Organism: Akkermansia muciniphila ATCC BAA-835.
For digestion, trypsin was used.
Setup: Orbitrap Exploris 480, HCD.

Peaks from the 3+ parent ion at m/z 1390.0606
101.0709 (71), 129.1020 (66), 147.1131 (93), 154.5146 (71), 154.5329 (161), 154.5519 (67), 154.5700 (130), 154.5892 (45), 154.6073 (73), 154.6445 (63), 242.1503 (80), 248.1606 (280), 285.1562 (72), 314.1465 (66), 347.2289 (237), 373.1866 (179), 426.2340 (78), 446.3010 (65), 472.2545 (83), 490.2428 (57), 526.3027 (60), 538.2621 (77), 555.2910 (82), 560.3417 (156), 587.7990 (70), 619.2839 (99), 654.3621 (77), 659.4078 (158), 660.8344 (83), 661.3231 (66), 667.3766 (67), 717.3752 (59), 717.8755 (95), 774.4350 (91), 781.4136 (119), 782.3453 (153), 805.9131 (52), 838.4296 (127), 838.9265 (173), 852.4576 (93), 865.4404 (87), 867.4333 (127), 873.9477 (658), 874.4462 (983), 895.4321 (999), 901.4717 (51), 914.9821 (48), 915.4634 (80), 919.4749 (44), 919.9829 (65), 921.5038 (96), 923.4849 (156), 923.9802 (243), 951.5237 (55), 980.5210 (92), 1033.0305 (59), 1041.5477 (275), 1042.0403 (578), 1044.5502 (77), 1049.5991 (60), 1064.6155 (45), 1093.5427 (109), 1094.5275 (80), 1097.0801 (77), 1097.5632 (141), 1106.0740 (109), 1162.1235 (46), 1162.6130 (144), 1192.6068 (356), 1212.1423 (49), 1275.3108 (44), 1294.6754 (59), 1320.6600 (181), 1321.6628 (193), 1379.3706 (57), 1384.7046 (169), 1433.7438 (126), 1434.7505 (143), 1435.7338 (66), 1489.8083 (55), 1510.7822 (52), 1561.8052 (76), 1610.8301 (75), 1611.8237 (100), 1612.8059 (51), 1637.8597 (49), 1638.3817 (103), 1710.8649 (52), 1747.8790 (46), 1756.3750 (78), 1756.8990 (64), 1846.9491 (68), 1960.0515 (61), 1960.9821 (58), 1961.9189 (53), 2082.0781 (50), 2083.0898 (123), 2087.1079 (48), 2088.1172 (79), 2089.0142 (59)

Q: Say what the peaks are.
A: y1 +K = 147.1131, y2 +T = 248.1606, y3 +V = 347.2289, y4 +V = 446.3010, y5 +N = 560.3417, y6 +V = 659.4078, y7 +D = 774.4350, y8 +F = 921.5038, y9 +K = 1049.5991, y11 +MN = 1294.6754, y14 +TNT = 1610.8301, y14++ = 805.9131, y16++ +QV = 919.4749, y18 +PF = 2082.0781, y18++ = 1041.5477, y20++ +LQ = 1162.1235, b4 = 490.2428, b5 +E = 619.2839, b6 +Y = 782.3453, b7 +L = 895.4321, b9 +PT = 1093.5427, b10 +V = 1192.6068, b11 +Q = 1320.6600, b11++ = 660.8344, b12 +L = 1433.7438, b12++ = 717.3752, b13 +Q = 1561.8052, b13++ = 781.4136, b14++ +N = 838.4296, b15++ +A = 873.9477, b16++ +V = 923.4849, b18 +LQ = 2087.1079, b34++ = 1960.9821, y1-H2O = 129.1020, y18-NH3++ = 1033.0305, b9-H2O++ = 538.2621, b10-H2O++ = 587.7990, b15-NH3++ = 865.4404, b16-NH3++ = 914.9821, a7 = 867.4333, internal-QL = 242.1503, internal-NAV = 285.1562, internal-QNA = 314.1465, internal-QPF = 373.1866, internal-PTVQ = 426.2340, internal-PFQV = 472.2545, internal-PTVQLQ = 667.3766, Q immonium = 101.0709, b12++ isotope = 717.8755, b14++ isotope = 838.9265, b15++ isotope = 874.4462, y16++ isotope = 919.9829, b16++ isotope = 923.9802, y18++ isotope = 1042.0403, b11 isotope = 1321.6628, b12 isotope = 1434.7505, y14 isotope = 1611.8237, y18 isotope = 2083.0898, b18 isotope = 2088.1172

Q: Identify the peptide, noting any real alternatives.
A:
1. RGFEEYLPTVQLQNAVLQPFQVTNTMNKFDVNVVTK	99%